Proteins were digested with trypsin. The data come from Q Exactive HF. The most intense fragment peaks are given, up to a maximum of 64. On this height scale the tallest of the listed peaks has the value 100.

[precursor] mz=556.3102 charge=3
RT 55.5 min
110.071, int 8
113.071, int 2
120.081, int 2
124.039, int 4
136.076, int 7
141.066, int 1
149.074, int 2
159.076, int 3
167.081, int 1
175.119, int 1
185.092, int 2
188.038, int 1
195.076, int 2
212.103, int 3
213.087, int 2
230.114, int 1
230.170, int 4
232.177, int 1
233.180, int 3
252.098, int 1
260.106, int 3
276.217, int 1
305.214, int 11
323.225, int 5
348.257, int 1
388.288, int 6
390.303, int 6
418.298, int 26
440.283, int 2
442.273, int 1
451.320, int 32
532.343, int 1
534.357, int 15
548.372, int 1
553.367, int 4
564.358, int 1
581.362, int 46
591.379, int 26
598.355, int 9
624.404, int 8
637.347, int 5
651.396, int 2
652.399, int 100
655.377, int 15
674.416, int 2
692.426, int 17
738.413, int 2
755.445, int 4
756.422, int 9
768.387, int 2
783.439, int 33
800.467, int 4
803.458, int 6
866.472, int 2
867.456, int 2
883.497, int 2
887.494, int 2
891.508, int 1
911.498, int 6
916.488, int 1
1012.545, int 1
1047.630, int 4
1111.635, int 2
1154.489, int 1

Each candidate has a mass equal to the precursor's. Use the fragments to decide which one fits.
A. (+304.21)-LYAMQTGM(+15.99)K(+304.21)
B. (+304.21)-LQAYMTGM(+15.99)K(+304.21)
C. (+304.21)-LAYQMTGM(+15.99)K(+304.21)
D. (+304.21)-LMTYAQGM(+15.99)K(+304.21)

A.

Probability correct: 0.99
Annotated peaks: [(451.320, "y1 +K(+304.21)"), (598.355, "y2 +M(+15.99)"), (655.377, "y3 +G"), (756.422, "y4 +T"), (418.298, "b1 +(+304.21)-L"), (581.362, "b2 +Y"), (652.399, "b3 +A"), (783.439, "b4 +M"), (911.498, "b5 +Q"), (1012.545, "b6 +T"), (534.357, "y2-CH4SO"), (591.379, "y3-CH4SO"), (692.426, "y4-CH4SO"), (738.413, "y4-H2O"), (866.472, "y5-H2O"), (867.456, "y5-NH3"), (390.303, "a1"), (553.367, "a2"), (624.404, "a3"), (755.445, "a4"), (141.066, "int TG-H2O"), (159.076, "int TG"), (212.103, "int QT-H2O"), (230.114, "int QT"), (260.106, "int MQ"), (136.076, "imm Y"), (305.214, "tag ion")]